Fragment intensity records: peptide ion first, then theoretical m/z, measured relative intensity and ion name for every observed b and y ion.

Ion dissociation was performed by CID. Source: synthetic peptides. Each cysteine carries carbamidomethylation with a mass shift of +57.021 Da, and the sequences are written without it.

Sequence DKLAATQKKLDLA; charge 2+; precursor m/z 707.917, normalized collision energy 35
244.129/0.03 = b2
357.213/0.08 = b3
428.250/0.07 = b4
431.250/0.01 = y4
492.795/0.02 = b9^2+
494.295/0.01 = y9^2+
499.287/0.08 = b5
529.814/0.03 = y10^2+
549.338/0.13 = b10^2+
559.345/0.08 = y5
586.356/0.17 = y11^2+
600.335/0.05 = b6
606.851/0.52 = b11^2+
650.403/0.22 = y12^2+
663.393/1.00 = b12^2+
687.440/0.08 = y6
728.394/0.03 = b7
815.499/0.03 = y7
856.489/0.11 = b8
916.546/0.15 = y8
984.584/0.07 = b9
987.583/0.16 = y9
1058.620/0.18 = y10
1097.668/0.04 = b10
1171.704/0.06 = y11
1212.695/0.02 = b11

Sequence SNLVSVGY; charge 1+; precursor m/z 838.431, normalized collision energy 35
315.166/0.17 = b3
414.235/0.28 = b4
425.203/0.15 = y4
501.267/0.25 = b5
524.271/0.11 = y5
600.335/1.00 = b6
637.356/0.08 = y6
657.357/0.43 = b7

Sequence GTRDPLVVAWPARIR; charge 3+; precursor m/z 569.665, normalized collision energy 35
175.119/0.08 = y1
222.656/0.01 = y3^2+
258.174/0.02 = y4^2+
288.203/0.05 = y2
306.701/0.26 = y5^2+
315.178/0.05 = b3
320.674/0.02 = b6^2+
370.208/0.06 = b7^2+
399.740/0.17 = y6^2+
419.743/0.08 = b8^2+
430.204/0.36 = b4
435.259/0.13 = y7^2+
444.304/0.02 = y3
455.261/0.07 = b9^2+
484.793/0.13 = y8^2+
515.341/0.06 = y4
527.257/0.03 = b5
534.327/0.15 = y9^2+
548.301/0.26 = b10^2+
590.869/0.13 = y10^2+
596.827/0.15 = b11^2+
612.394/0.79 = y5
632.346/0.01 = b12^2+
639.396/1.00 = y11^2+
640.341/0.86 = b6
696.909/0.18 = y12^2+
710.396/0.42 = b13^2+
739.410/0.39 = b7
766.938/0.28 = b14^2+
774.960/0.02 = y13^2+
798.473/0.17 = y6
838.478/0.14 = b8
869.510/0.11 = y7
909.515/0.45 = b9
968.579/0.04 = y8
1067.647/0.04 = y9
1095.595/0.09 = b10

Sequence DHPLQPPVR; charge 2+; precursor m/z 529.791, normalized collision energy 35
175.119/0.02 = y1
234.650/0.06 = y4^2+
253.093/0.49 = b2
350.146/0.02 = b3
403.748/0.15 = y7^2+
463.230/0.07 = b4
468.293/0.21 = y4
472.277/0.17 = y8^2+
591.289/0.10 = b5
596.352/0.07 = y5
709.436/0.04 = y6
806.488/1.00 = y7
884.462/0.02 = b8

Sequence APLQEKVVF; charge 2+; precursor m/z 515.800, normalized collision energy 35
166.086/0.41 = y1
169.097/0.06 = b2
265.155/0.31 = y2
282.181/0.08 = b3
375.213/0.09 = y6^2+
383.727/0.28 = b7^2+
410.240/0.22 = b4
431.755/0.19 = y7^2+
433.261/0.98 = b8^2+
480.282/0.81 = y8^2+
492.318/0.22 = y4
539.282/0.11 = b5
621.361/0.23 = y5
667.377/0.19 = b6
749.419/0.28 = y6
766.446/0.70 = b7
862.503/0.20 = y7
865.514/1.00 = b8

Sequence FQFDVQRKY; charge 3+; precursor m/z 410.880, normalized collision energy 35
182.081/0.06 = y1
276.134/0.71 = b2
466.277/0.04 = y3
478.253/0.96 = y7^2+
525.280/0.06 = b8^2+
538.230/0.19 = b4
542.283/1.00 = y8^2+
594.336/0.08 = y4
693.404/0.04 = y5

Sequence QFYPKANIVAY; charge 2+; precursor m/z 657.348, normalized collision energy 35
253.118/0.33 = y2
276.134/0.13 = b2
352.187/0.07 = y3
439.198/0.30 = b3
481.758/0.07 = b8^2+
531.293/0.43 = b9^2+
566.811/1.00 = b10^2+
875.499/0.33 = y8
962.509/0.13 = b8
1038.562/0.17 = y9
1061.578/0.30 = b9
1132.615/0.10 = b10

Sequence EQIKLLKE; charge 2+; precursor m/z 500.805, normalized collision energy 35
148.060/0.15 = y1
258.108/0.21 = b2
276.155/0.30 = y2
315.713/0.04 = y5^2+
363.231/0.04 = b6^2+
371.193/0.11 = b3
372.255/0.07 = y6^2+
389.239/0.15 = y3
427.279/1.00 = b7^2+
436.284/0.34 = y7^2+
612.372/0.07 = b5
630.419/0.26 = y5
725.456/0.36 = b6
743.503/0.27 = y6
853.551/0.25 = b7
871.561/0.02 = y7

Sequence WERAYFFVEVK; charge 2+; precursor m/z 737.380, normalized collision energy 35
246.181/0.19 = y2
311.184/0.03 = y5^2+
316.129/0.02 = b2
353.669/0.01 = b5^2+
375.224/0.06 = y3
427.203/0.03 = b6^2+
472.230/0.04 = b3
474.292/0.07 = y4
500.737/0.05 = b7^2+
501.768/0.02 = y8^2+
543.267/0.05 = b4
550.272/0.13 = b8^2+
579.819/0.28 = y9^2+
614.793/0.21 = b9^2+
621.361/0.10 = y5
644.340/0.02 = y10^2+
664.327/0.05 = b10^2+
706.331/0.16 = b5
768.429/0.06 = y6
853.399/0.13 = b6
931.492/0.03 = y7
1000.468/0.21 = b7
1002.529/0.06 = y8
1099.536/0.38 = b8
1158.631/0.02 = y9
1228.579/1.00 = b9
1327.647/0.39 = b10

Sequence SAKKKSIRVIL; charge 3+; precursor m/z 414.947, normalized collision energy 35
132.102/0.10 = y1
159.076/0.09 = b2
245.186/0.03 = y2
272.184/0.47 = b5^2+
287.171/0.03 = b3
307.223/0.01 = y5^2+
315.700/0.05 = b6^2+
344.254/0.01 = y3
350.739/0.06 = y6^2+
450.293/0.08 = b8^2+
478.834/0.17 = y8^2+
499.827/0.16 = b9^2+
500.355/0.19 = y4
542.882/0.87 = y9^2+
543.361/0.52 = b5
556.369/1.00 = b10^2+
578.400/0.11 = y10^2+
613.440/0.31 = y5
700.472/0.33 = y6
828.567/0.04 = y7
956.661/0.01 = y8

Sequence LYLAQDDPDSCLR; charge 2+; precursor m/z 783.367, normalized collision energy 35
277.155/0.25 = b2
288.203/0.03 = y2
374.176/0.02 = y6^2+
390.239/0.25 = b3
431.690/0.03 = y7^2+
448.234/0.08 = y3
461.276/0.16 = b4
535.266/0.19 = y4
553.233/0.08 = y9^2+
589.334/0.30 = b5
645.293/0.33 = y11^2+
650.293/0.04 = y5
704.361/0.19 = b6
726.825/0.10 = y12^2+
747.345/1.00 = y6
819.388/0.34 = b7
862.372/0.49 = y7
977.399/0.80 = y8
1031.468/0.08 = b9
1105.458/0.63 = y9
1118.500/0.04 = b10
1176.495/0.66 = y10
1278.531/0.03 = b11
1289.579/0.17 = y11
1391.615/0.06 = b12